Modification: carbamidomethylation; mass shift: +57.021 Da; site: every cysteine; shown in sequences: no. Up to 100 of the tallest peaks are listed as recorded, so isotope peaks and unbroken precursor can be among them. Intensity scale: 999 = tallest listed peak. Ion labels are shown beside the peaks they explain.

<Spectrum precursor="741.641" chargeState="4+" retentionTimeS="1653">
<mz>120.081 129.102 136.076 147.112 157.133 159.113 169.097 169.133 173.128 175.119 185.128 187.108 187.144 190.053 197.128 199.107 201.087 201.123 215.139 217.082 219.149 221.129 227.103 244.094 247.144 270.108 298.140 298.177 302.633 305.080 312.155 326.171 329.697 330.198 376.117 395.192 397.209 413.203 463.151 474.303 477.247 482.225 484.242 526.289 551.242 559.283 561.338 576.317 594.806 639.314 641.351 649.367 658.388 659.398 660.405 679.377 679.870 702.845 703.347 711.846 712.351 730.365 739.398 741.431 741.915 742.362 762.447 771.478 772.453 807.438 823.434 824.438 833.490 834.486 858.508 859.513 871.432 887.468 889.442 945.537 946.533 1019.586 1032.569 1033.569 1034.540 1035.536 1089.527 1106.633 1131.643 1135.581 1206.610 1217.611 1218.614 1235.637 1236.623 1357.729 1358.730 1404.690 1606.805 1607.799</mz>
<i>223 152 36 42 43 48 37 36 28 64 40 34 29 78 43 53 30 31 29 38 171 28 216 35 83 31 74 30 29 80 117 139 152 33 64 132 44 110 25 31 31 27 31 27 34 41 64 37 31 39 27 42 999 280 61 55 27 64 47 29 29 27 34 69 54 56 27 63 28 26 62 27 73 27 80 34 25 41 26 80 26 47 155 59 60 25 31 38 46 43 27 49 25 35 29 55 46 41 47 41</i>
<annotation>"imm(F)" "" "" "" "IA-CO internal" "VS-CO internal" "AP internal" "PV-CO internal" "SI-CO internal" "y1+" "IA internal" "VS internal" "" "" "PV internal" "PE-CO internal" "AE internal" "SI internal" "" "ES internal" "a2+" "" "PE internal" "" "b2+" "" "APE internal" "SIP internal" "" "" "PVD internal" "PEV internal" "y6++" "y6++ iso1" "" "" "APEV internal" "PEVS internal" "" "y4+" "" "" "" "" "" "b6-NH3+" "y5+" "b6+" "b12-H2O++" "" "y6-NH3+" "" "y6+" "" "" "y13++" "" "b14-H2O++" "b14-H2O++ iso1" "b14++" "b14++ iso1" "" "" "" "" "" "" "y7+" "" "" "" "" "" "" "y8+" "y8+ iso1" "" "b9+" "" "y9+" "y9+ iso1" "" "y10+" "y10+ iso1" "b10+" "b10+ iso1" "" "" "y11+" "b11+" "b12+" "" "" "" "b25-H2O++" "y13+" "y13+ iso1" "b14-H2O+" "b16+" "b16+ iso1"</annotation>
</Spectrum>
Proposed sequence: VFSGGKPVDFTAESIAPEVSSSIPSSLVR (prob. 0.99)
Elemental formula: C132H211N33O44; Matched intensity: 67%; Protein match: Glycine cleavage system P protein (LOC100845191, I1HQW3); Protein positions: 499-527; Species: Brachypodium distachyon; Neutral mass: 2962.535 Da

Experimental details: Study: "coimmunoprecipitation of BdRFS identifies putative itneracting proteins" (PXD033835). Material from Brachypodium distachyon was analysed. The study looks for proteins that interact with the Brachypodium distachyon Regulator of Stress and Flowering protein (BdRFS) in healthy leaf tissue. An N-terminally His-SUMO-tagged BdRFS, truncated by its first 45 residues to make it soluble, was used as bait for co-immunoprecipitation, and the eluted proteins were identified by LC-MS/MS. Co-IP eluates run briefly on 12.5% SDS-PAGE, excised as single band, reduced, alkylated, in-gel trypsin digested; nanoLC on C18 PepMap 25 cm, 30 min gradient; Q Exactive HF-X top-15 DDA with HCD. Experimental condition: material: leaf; health: healthy; extract: co-immunoprecipitation eluate, in-gel trypsin digest. Enzyme: trypsin. Acquired with HCD fragmentation.